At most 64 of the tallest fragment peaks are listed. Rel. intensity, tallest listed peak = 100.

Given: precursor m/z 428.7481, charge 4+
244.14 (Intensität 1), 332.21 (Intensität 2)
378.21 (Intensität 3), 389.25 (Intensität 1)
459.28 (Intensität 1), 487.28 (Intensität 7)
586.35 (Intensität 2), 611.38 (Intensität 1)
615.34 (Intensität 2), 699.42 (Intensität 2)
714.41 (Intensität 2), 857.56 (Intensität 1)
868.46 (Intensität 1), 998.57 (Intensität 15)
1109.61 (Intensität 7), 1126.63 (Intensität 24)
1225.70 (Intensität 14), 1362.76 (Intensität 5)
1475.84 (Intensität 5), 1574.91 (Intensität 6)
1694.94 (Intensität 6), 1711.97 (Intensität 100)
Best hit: HVLHVQLNRPEK(+86.04)R
How sure: uncertain, 60%
Precursor neutral mass: 1710.963 Da
Marked peaks: 389.25 y2 | 615.34 y4 | 998.57 y7 | 1126.63 y8 | 1225.70 y9 | 1362.76 y10 | 1475.84 y11 | 1574.91 y12 | 487.28 b4 | 244.14 b4^2+ | 586.35 b5 | 714.41 b6 | 868.46 y6-NH3 | 1109.61 y8-NH3 | 332.21 b3-H2O | 459.28 a4 | 1711.97 prec

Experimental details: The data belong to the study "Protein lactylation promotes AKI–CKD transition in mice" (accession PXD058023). The sample was prepared from Mus musculus. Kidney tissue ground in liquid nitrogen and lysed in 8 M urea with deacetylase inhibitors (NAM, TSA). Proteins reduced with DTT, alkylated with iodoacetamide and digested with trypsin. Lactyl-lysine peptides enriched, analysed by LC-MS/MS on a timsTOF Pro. The sample: material: kidney. Proteolytic enzyme: trypsin. The instrument in this experiment was timsTOF Pro. Fragment m/z values are singly charged equivalents where a charge could be assigned, and as recorded otherwise.